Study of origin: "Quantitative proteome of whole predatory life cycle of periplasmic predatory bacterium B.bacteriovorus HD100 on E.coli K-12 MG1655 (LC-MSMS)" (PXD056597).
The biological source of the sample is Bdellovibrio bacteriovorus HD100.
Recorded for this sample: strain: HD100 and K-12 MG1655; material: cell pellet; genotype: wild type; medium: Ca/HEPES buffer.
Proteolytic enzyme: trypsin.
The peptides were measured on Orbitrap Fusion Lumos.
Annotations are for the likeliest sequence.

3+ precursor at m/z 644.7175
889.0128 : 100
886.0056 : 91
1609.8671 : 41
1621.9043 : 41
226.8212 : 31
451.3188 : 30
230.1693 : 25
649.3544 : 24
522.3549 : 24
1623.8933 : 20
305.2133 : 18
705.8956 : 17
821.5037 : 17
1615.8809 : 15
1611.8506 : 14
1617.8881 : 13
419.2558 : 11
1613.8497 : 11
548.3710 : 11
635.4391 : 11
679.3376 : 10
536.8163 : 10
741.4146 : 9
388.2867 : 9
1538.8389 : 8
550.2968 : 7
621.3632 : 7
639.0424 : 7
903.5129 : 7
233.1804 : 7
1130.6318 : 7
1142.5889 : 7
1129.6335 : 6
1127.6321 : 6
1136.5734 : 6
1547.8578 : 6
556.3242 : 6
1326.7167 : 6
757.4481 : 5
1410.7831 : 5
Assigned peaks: 305.2133 -> tag ion | 419.2558 -> b(1) | 451.3188 -> y(1) | 522.3549 -> y(2) | 550.2968 -> b(2) | 556.3242 -> b(4)++ | 635.4391 -> y(3) | 639.0424 -> p-NH3+++ | 649.3544 -> b(6)++ | 679.3376 -> b(3) | 705.8956 -> b(7)++ | 741.4146 -> b(8)++ | 757.4481 -> y(8)++ | 821.5037 -> y(5) | 1410.7831 -> b(7)
Proposed peptide: [TMTpro]-NMEK[TMTpro]GEIAK[TMTpro], 99%
Chemical formula: C66[13C]21H149N15[15N]6O24S
Calculated monoisotopic mass: 1931.1332 Da
Intensity explained: 29%
Bond coverage: 7 of 8
Protein: Uncharacterized protein (Bd0075, Q6MRK3)
Location: 173-181
Species: Bdellovibrio bacteriovorus